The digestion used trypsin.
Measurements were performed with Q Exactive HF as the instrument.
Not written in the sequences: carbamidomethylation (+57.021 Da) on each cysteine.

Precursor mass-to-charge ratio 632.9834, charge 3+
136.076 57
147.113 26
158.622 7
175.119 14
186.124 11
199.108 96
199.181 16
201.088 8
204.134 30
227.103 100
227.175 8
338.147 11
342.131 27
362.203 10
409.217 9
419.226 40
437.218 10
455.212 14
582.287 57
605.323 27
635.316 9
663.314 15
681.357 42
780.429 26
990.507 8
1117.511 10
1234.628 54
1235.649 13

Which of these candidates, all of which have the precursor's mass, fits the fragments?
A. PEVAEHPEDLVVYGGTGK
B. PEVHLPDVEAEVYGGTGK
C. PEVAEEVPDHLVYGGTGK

Choice A, PEVAEHPEDLVVYGGTGK. The number of matched b and y ions is 11 for A, 7 for B and 7 for C.

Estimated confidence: almost certain
Annotated peaks: b2 at 227.103 | a2 at 199.108 | imm(Y) at 136.076 | y6 at 582.287 | y12 at 1234.628 | y7 at 681.357 | y5 at 419.226 | y2 at 204.134 | PED internal at 342.131 | y8 at 780.429 | y1 at 147.113 | b6 at 663.314 | PEDL internal at 455.212 | AEH internal at 338.147 | y2-H2O at 186.124 | b10 at 1117.511 | y4 at 362.203 | a6 at 635.316 | AE internal at 201.088